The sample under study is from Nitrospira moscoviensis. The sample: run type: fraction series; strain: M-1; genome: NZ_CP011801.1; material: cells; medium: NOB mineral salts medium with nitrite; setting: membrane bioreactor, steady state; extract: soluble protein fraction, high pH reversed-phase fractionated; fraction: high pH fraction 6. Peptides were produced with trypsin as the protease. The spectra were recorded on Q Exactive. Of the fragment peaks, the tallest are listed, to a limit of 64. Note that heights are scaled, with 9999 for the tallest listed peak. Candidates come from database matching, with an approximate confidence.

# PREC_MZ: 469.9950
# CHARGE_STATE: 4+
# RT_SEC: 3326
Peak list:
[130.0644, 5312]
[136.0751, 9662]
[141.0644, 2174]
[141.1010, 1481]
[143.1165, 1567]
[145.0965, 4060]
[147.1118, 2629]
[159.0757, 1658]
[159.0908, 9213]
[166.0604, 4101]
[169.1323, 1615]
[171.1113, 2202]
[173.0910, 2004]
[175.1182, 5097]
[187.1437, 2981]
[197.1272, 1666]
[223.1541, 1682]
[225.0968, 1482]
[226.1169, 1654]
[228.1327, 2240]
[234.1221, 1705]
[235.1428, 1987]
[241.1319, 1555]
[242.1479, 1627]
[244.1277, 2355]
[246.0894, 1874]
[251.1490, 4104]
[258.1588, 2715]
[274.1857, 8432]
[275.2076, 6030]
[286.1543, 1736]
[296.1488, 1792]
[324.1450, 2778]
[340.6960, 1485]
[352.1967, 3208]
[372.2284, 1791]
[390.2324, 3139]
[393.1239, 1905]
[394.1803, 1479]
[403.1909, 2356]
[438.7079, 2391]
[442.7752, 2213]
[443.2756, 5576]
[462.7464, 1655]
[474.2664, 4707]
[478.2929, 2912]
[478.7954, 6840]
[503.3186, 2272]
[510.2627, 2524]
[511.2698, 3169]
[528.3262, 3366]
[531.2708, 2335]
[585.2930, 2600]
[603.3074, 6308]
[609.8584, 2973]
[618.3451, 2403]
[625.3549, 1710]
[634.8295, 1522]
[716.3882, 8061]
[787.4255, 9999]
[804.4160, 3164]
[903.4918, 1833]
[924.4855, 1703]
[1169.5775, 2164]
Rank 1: ATIHWVSASHAIEAEVR
How sure: almost certain
Modifications: none
Calculated monoisotopic mass: 1875.9591 Da
Mass error: -4.4 ppm
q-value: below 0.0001
Measured neutral mass: 1875.951 Da
Stretches of unproven order: A1-T2, H4-W5, S7-S9, A14-E15
Peak assignments:
| m/z | ion |
|---|---|
| 145.0965 | a2 |
| 159.0908 | W immonium |
| 173.0910 | b2 |
| 175.1182 | y1 |
| 274.1857 | y2 |
| 352.1967 | int(TIH) |
| 462.7464 | y8^2 |
| 474.2664 | y4 |
| 531.2708 | y14^3 |
| 585.2930 | y11^2 |
| 603.3074 | y5 |
| 634.8295 | y12^2 |
| 716.3882 | y6 |
| 787.4255 | y7 |
| 924.4855 | y8 |
| 1169.5775 | y11 |